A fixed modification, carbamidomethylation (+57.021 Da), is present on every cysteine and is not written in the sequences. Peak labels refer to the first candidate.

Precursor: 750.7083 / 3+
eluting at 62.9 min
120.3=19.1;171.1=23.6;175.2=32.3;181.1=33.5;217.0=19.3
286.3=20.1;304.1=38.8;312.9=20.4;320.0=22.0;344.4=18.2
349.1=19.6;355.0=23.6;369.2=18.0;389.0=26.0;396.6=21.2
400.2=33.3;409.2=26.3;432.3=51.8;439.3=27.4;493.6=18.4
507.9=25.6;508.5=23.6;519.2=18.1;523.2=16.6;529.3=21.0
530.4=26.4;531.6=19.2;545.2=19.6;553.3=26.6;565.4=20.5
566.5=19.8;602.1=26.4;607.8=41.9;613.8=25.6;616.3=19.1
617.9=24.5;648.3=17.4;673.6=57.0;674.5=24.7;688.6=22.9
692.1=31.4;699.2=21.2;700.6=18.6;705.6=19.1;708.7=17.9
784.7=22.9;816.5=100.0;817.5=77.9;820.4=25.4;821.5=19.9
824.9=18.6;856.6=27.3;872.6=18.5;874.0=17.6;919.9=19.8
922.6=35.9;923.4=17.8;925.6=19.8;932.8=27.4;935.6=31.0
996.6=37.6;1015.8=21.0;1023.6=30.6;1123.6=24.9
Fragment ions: y1 at 175.2, y3^2+ at 217.0, y2-H2O at 286.3, y2 at 304.1, b4 at 369.2, y3 at 432.3, b10^2+ at 507.9, y4 at 545.2, b12^2+ at 607.8, y5 at 616.3, y6 at 673.6, y6 isotope at 674.5, b7 at 688.6, b8 at 816.5, y7 at 820.4, y8 at 935.6, y10 at 1123.6
Suggested sequence: IPSAVGYQPTLSTDM(+15.99)GALQER [confident]
Monoisotopic mass: 2249.0998 Da; Precursor error: +1.5 ppm; Explained intensity: 33%; Backbone bonds with an ion: 14 of 20; Organism: Methylorubrum extorquens

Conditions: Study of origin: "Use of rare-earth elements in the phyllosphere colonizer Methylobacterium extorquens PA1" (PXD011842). Derived from Methylorubrum extorquens PA1. The sample: strain: PA1; material: bacterial cells. The protease used was trypsin. Fragmentation was carried out by HCD, with Orbitrap Fusion as the instrument. MS2 resolution: low (0.5 m/z tolerance).